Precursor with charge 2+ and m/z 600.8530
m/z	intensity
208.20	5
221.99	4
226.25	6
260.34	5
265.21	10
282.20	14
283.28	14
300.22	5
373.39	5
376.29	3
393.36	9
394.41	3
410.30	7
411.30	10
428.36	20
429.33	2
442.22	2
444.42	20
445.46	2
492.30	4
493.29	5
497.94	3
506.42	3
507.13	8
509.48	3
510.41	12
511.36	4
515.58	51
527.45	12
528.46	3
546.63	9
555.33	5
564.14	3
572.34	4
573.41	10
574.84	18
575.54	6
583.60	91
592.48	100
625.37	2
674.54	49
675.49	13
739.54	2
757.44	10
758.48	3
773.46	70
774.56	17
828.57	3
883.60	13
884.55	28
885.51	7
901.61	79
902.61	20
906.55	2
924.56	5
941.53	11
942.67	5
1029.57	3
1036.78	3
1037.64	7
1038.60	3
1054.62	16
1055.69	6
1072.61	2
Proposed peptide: GNKQVTEALLK
ID confidence: 99%
Formula: C52H93N15O17
Calculated monoisotopic mass: 1199.6874 Da
Precursor error: +3.4 ppm
Protein match: Phasin (GGE66_006768, A0A7W6YVG8)
Organism: Rhizobium leguminosarum
Measured neutral mass: 1199.691 Da
Order not fixed by the main ion series: G1-N2
Annotation:
ion	m/z
y_2	260.34
b_3-H2O	282.20
b_3-NH3	283.28
b_3	300.22
y_3	373.39
b_4-H2O	410.30
b_4-NH3	411.30
b_4	428.36
b_4 13C	429.33
y_4	444.42
y_4 13C	445.46
b_5-H2O	509.48
b_5-NH3	510.41
b_5-NH3 13C	511.36
y_9^2+	515.58
b_5	527.45
b_5 13C	528.46
y_5-H2O	555.33
y_5	573.41
y_6	674.54
y_6 13C	675.49
b_7-H2O	739.54
b_7	757.44
b_7 13C	758.48
y_7	773.46
y_7 13C	774.56
b_8	828.57
y_8-H2O	883.60
y_8-NH3	884.55
y_8-NH3 13C	885.51
y_8	901.61
y_8 13C	902.61
b_9-NH3	924.56
b_9	941.53
b_9 13C	942.67
b_10-H2O	1036.78
b_10-NH3	1037.64
b_10-NH3 13C	1038.60
b_10	1054.62
b_10 13C	1055.69

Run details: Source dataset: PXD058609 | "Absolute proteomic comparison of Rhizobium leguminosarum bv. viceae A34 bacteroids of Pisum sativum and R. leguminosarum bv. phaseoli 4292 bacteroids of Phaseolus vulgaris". Bacteroids purified from nodules, proteins acetone-precipitated, reduced, alkylated, digested with trypsin/Lys-C, spiked with Hi3 Phos B standard; nanoACQUITY UPLC 100 min gradient, LTQ-Orbitrap. Recorded for this sample: material: root nodule bacteroids. Digest: trypsin. Spectra were acquired by CID fragmentation; the instrument was LTQ Orbitrap. Fragment masses are of low resolution, good to about 0.5 m/z.